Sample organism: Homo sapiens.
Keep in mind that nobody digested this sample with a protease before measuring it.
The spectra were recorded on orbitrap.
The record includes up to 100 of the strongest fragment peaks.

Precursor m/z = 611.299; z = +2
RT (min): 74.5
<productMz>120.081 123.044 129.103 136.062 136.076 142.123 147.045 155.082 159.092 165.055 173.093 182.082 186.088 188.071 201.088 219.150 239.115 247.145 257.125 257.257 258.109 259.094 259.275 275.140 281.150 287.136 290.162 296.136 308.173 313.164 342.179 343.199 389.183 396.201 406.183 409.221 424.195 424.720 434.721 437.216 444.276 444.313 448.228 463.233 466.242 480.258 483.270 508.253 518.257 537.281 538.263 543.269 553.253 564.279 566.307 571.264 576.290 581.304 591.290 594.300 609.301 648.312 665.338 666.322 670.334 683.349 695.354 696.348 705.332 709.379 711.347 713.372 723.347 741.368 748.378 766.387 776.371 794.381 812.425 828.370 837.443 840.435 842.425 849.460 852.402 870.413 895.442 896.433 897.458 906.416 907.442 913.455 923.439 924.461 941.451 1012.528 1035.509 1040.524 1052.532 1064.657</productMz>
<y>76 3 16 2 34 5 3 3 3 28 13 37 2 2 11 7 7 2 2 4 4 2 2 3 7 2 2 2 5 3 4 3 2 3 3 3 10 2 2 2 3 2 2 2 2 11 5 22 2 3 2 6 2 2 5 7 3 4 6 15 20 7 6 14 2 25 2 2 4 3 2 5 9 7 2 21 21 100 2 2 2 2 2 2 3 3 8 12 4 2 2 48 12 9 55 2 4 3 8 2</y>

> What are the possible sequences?
#1 AEGIHTGQFVY (confidence 99%)

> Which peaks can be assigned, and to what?
120.081 imm(F)
136.076 imm(Y)
173.093 a2
182.082 y1
186.088 internal GQ
201.088 b2
219.150 internal FV-CO
239.115 internal HT
247.145 internal FV
258.109 b3
281.150 y2
287.136 internal TGQ
296.136 internal HTG
308.173 internal GIH
389.183 b8-NH3++
409.221 internal GIHT
424.195 internal HTGQ
437.216 internal EGIH
480.258 a5
508.253 b5
581.304 a6
591.290 b6-H2O
609.301 b6
648.312 b7-H2O
666.322 b7
766.387 a8
776.371 b8-H2O
794.381 b8
913.455 a9
923.439 b9-H2O
941.451 b9
1012.528 a10
1040.524 b10

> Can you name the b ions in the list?
b2, b3, b5, b6, b7, b8, b9 and b10.

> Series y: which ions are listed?
y1 and y2.

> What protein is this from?
Large ribosomal subunit protein uL2 (RPL8, P62917), residues 79 to 89.

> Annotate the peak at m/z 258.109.
The peak at m/z 258.109 is assigned to b3, which represents the first 3 residues (AEG), charge 1+.